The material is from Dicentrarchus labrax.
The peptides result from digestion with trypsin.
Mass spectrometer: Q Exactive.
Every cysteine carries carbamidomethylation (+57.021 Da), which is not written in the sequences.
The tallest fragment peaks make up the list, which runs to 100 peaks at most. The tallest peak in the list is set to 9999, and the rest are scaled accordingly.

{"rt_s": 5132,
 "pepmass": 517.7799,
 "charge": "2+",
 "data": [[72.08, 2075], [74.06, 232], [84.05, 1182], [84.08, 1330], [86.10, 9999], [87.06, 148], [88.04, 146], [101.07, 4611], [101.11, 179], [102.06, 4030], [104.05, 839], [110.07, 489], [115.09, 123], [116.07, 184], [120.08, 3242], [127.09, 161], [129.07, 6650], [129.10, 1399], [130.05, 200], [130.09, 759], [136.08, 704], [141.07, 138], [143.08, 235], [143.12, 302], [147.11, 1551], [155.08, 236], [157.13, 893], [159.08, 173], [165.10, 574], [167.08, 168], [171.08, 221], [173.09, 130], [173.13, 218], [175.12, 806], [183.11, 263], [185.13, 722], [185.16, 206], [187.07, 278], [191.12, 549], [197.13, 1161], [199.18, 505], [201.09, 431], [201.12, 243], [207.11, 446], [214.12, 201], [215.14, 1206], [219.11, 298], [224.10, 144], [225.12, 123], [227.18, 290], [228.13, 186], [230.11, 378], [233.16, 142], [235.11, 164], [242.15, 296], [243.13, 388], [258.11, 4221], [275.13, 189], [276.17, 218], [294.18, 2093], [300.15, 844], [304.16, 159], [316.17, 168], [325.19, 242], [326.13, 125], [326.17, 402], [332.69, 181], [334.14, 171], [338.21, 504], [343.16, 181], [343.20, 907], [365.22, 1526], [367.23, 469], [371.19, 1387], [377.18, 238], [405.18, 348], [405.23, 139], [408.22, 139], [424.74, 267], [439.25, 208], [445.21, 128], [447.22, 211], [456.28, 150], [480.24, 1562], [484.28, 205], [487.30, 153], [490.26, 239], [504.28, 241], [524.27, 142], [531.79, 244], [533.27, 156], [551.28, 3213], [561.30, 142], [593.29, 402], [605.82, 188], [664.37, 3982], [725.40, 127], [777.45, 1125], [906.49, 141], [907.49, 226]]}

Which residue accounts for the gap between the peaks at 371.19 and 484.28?
A difference of 113.09 is observed; it matches leucine or isoleucine (L/I), residue mass 113.08.

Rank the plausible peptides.
GAEILADAFK [confident, 99%]

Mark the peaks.
| m/z | ion |
|---|---|
| 86.10 | imm L/I |
| 129.07 | b2 |
| 101.07 | a2 |
| 258.11 | b3 |
| 102.06 | imm E |
| 664.37 | y6 |
| 120.08 | imm F |
| 551.28 | y5 |
| 294.18 | y2 |
| 480.24 | y4 |
| 147.11 | y1 |
| 365.22 | y3 |
| 129.10 | y1-H2O |
| 371.19 | b4 |
| 84.08 | imm K-NH3 |
| 215.14 | internal EI-CO |
| 84.05 | imm E-H2O |
| 777.45 | y7 |
| 343.20 | a4 |
| 157.13 | internal LA-CO |
| 300.15 | internal LAD |
| 130.09 | y1-NH3 |
| 185.13 | internal LA |
| 191.12 | internal AF-CO |
| 199.18 | internal IL-CO |
| 201.09 | internal AE |
| 243.13 | internal EI |
| 230.11 | a3 |
| 405.18 | internal ADAF |
| 219.11 | internal AF |
| 227.18 | internal IL |
| 187.07 | internal AD |
| 276.17 | y2-H2O |
| 484.28 | b5 |
| 332.69 | y6^2 |
| 101.11 | imm K |
| 159.08 | internal AD-CO |
| 334.14 | internal DAF |
| 533.27 | y5-H2O |
| 456.28 | a5 |
| 88.04 | imm D |
| 906.49 | y8 |
| 173.09 | internal AE-CO |
| 225.12 | internal EI-H2O |

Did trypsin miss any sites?
None.

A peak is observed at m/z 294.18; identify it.
mz=294.18; ion=y2; description=the last 2 residues (FK), charge 1+

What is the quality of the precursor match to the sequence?
The theoretical value, m/z 517.7795, yields a relative error of +0.8 ppm.

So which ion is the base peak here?
That's imm L/I at m/z 86.10, in other words the immonium ion of leucine or isoleucine.